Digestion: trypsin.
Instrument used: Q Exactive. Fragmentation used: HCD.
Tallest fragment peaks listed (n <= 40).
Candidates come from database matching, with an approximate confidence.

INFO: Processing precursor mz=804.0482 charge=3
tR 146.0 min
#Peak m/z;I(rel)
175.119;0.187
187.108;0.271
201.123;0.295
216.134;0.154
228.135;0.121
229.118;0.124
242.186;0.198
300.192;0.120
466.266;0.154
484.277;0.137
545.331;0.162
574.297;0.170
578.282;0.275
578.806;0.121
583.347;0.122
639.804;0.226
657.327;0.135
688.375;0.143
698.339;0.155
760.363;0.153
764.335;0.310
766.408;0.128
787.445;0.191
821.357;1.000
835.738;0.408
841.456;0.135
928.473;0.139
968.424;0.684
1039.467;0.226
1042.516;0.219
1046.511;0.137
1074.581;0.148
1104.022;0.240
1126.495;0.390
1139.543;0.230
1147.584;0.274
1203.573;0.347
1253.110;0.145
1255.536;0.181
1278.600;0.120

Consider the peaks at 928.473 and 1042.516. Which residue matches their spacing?
The separation is 114.043, consistent with asparagine (N) at residue mass 114.043.

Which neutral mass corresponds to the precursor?
First m/z − 1.00728, then × 3: 2409.123 Da.

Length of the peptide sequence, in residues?
The peptide has 23 residues.

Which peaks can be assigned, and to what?
y1 +R 175.119
y7 764.335
y8 +G 821.357
y9 +F 968.424
y10 +A 1039.467
y11 +S 1126.495
y12 +E 1255.536
b2 +DL 229.118
b9 928.473
b10 +N 1042.516
y22-17^2+ 1139.543
a2 201.123
internal-SK 216.134
internal-NL 228.135

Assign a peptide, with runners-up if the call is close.
* DLSKPSTQANLESAFGGESMANR: 99%